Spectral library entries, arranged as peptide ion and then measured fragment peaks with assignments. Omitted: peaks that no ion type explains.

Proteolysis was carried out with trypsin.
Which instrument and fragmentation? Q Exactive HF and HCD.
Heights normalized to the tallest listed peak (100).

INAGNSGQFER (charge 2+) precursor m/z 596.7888
965.445 100 y_9
894.405 82 y_8
228.134 82 b_2
723.343 40 y_6
636.309 40 y_5
1079.487 37 y_10
837.382 29 y_7
211.108 23 b_2-17
299.171 19 b_3
175.119 17 y_1
158.092 17 y_1-17
451.231 16 y_3
186.087 15 internal NA
200.140 13 a_2
1062.467 11 y_10-17
877.387 6 y_8-17
304.161 6 y_2
243.107 4 internal NAG
453.210 3 b_5-17
Estimated confidence: secure